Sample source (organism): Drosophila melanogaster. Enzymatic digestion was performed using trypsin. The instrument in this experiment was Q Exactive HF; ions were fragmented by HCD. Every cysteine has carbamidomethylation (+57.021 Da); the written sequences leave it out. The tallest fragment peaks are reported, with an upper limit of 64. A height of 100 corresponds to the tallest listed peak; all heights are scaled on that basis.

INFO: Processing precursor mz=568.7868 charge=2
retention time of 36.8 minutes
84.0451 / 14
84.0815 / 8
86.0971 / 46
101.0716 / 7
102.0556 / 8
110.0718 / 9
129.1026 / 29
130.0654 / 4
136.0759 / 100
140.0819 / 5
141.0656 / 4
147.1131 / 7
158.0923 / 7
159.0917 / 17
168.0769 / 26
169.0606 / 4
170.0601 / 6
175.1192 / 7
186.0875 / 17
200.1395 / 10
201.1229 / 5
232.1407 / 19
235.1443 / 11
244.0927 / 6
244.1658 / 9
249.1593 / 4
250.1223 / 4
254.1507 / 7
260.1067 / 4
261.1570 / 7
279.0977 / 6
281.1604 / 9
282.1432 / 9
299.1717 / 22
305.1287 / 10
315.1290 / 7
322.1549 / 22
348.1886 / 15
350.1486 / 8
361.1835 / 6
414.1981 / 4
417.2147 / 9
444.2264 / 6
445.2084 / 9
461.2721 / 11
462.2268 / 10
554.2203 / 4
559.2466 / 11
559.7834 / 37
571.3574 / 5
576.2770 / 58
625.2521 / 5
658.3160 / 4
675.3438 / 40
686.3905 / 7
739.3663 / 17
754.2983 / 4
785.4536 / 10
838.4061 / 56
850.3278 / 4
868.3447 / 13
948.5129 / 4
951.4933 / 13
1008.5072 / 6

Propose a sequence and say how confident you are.
QGIYVNTEGR (near certain, 99%)

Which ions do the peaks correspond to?
175.1192 [y1], 232.1407 [y2], 361.1835 [y3], 576.2770 [y5], 838.4061 [y7], 951.4933 [y8], 1008.5072 [y9], 186.0875 [b2], 299.1717 [b3], 675.3438 [b6], 559.2466 [y5-NH3], 168.0769 [b2-H2O], 169.0606 [b2-NH3], 281.1604 [b3-H2O], 282.1432 [b3-NH3], 444.2264 [b4-H2O], 445.2084 [b4-NH3], 658.3160 [b6-NH3], 101.0716 [a1], 158.0923 [a2], 559.7834 [precursor-H2O++], 84.0451 [imm. E-H2O], 86.0971 [imm. L/I], 102.0556 [imm. E], 136.0759 [imm. Y]